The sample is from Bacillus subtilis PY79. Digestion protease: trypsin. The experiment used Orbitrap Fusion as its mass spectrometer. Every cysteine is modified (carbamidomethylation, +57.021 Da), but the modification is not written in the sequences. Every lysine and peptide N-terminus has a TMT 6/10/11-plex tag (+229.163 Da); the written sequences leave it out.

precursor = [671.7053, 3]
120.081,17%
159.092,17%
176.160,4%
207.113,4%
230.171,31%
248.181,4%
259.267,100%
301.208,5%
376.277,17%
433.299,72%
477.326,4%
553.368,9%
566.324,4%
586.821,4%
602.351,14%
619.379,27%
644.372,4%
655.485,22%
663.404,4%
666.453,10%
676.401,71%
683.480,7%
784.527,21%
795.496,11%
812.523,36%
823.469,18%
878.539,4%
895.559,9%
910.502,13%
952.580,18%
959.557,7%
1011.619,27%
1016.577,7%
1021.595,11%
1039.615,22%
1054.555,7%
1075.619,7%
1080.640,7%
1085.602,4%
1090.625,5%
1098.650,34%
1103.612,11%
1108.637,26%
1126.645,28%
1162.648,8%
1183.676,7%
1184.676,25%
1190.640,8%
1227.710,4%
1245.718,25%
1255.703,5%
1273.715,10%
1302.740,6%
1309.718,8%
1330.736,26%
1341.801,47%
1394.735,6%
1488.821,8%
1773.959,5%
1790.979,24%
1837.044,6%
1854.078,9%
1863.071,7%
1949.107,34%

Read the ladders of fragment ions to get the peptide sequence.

The precursor, m/z 671.7053 with charge state 3+, has neutral mass 2012.094 Da.

Starting from water plus a proton (19.018), the y series reads from the C-terminus:
y1 376.277: +357.259 = K(+229.16)
y2 433.299: +57.022 = G
y3 619.379: +186.080 = W
y4 676.401: +57.022 = G
y5 823.469: +147.068 = F
y6 910.502: +87.033 = S
y8 1054.555: +144.053 = a gap consistent with G + S
What remains between the final y ion and the whole peptide (MH+)? 958.55 = a gap (residues unknown)

b-ion ladder, read starting at the N-terminus, from a single proton (1.007):
b? 683.480: +682.473 = a gap (residues unknown)
b? 812.523: +129.043 = E
b? 959.557: +147.034 = M(+15.99)
b? 1016.577: +57.020 = G
b? 1103.612: +87.035 = S
b? 1190.640: +87.028 = S
b? 1394.735: +204.095 = a gap consistent with F + G
MH+ less water exceeds the last b ion by 600.36, corresponding to a gap (residues unknown)

The steps fix <gap 682.473>EM(ox)GSSFGWGK, where a mass stands for residues that they leave open.

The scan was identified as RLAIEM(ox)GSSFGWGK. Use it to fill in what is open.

682.473: (tmt)-RLAI, 682.469 by calculation
Its calculated mass is 2012.092 Da, and the precursor gives 2012.094.

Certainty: confident, 99%
Interpreted peaks:
ion	m/z
imm F	120.081
imm W	159.092
tag ion	230.171
y1	376.277
y2	433.299
b3-NH3	553.368
b9-H2O^2	586.821
y3-NH3	602.351
y3	619.379
a4	655.485
b4-NH3	666.453
y4	676.401
b4	683.480
a5	784.527
b5-NH3	795.496
b5	812.523
y5	823.469
b6-CH4SO	895.559
y6	910.502
b7-CH4SO	952.580
b6	959.557
b7	1016.577
b8-CH4SO	1039.615
y8	1054.555
a8	1075.619
b8-H2O	1085.602
b8	1103.612
b9-CH4SO	1126.645
a9	1162.648
b9	1190.640
b10-CH4SO	1273.715
b11-CH4SO	1330.736
b11	1394.735